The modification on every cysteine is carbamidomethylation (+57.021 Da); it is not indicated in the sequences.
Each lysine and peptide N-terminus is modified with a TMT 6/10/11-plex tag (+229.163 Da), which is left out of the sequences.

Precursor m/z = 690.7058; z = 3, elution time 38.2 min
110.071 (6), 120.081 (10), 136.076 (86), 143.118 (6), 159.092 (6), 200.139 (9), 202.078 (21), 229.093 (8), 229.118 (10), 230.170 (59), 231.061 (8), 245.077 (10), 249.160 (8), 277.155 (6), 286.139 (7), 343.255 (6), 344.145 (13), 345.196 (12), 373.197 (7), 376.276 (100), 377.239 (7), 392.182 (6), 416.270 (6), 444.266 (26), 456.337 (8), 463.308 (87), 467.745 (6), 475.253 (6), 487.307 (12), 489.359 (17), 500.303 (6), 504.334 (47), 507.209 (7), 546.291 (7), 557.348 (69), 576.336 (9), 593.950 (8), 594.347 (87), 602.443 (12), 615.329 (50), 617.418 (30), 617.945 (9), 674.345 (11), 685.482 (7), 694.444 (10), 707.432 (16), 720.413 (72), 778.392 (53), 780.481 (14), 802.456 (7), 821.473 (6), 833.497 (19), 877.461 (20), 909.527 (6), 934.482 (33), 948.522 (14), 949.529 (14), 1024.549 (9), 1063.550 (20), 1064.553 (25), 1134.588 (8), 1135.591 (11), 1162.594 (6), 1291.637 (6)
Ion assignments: 376.276: y1 +K, 463.308: y2 +S, 594.347: y3 +M, 707.432: y4 +L, 778.392: y11++, 345.196: b1 +D, 444.266: b2 +V, 1134.588: b8, 576.336: y3-H2O, 416.270: a2, 487.307: a3, 344.145: internal DEV, 392.182: internal YLD, 136.076: imm Y, 230.170: whole tag
Best candidate: DVAYLDEVNDLMSK (prob. 90%)
Theoretical neutral mass: 2069.0757 Da
Mass error: +9.6 ppm
Matched intensity: 44%
Cleavages seen: 8 of 13
Residues whose order the peaks leave open: Y4-V8, N9-D10

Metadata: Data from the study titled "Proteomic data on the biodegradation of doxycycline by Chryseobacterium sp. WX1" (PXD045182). In terms of species, the sample is from Chryseobacterium sp. P567. Recorded for this sample: strain: WX1; material: cells; time: 24 h; medium: doxycycline degradation medium. The digesting enzyme was trypsin. MS instrument: Orbitrap Exploris 480 | fragmentation: HCD.